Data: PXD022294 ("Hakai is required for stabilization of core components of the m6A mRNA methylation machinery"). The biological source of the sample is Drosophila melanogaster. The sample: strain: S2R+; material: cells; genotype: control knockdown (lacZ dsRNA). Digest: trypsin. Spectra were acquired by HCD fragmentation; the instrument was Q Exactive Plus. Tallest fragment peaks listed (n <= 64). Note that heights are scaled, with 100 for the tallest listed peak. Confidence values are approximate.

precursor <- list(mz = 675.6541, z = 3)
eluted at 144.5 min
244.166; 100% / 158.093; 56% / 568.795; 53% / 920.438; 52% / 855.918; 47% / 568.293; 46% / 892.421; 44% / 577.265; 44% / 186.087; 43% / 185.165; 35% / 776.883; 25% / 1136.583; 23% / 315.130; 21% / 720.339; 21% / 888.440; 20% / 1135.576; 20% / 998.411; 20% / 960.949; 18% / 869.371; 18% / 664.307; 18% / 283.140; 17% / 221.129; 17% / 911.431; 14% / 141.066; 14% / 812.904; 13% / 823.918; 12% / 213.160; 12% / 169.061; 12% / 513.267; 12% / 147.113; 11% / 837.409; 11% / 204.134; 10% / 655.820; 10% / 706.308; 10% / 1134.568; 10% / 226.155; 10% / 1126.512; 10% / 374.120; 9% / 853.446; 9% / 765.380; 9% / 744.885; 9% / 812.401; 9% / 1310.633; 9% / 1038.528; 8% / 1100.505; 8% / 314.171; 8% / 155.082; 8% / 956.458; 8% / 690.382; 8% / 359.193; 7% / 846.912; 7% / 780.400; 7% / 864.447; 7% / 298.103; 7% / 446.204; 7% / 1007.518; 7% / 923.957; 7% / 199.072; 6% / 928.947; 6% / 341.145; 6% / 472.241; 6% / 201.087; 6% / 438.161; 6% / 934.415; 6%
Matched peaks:
- y_1, 147.113
- a_2, 158.093
- b_2-NH3, 169.061
- b_2, 186.087
- internal-AE, 201.087
- y_2, 204.134
- b_3-NH3, 298.103
- internal-AIE, 314.171
- b_3, 315.130
- y_5-CH4SO, 513.267
- y_5, 577.265
- y_11++, 655.820
- y_6, 706.308
- y_12++, 720.339
- y_13-CH4SO++, 744.885
- y_13++, 776.883
- y_14-CH4SO++, 780.400
- y_14++, 812.401
- y_14++ M+1, 812.904
- y_15-CH4SO++, 823.918
- y_15-H2O++, 846.912
- y_15++, 855.918
- y_7, 869.371
- y_16-CH4SO++, 888.440
- y_16++, 920.438
- y_8-CH4SO, 934.415
- y_8, 998.411
- y_9, 1126.512
- y_11, 1310.633
Possible sequences:
1. NAESAIEALKEYEPEM[Oxidation]GK (prob. 0.99)
PTMs: oxidation on M16 | Mass error: -0.2 ppm | Cleavages seen: 13 of 17 | From protein: Calcium-transporting ATPase sarcoplasmic/endoplasmic reticulum type (SERCA, P22700) | Residues: 111-128 | Protein's organism: Drosophila melanogaster | Observed mass: 2023.940 Da | Order taken from the database: N1-A2, A8-L9, P14-M16
Likely also present: IVPGQYFAIDPK, charge 2, m/z 674.37; its peaks: b_2 213.160, y_2 244.166, y_3 359.193, y_6 690.382, y_7 853.446, y_9 1038.528, y_10 1135.576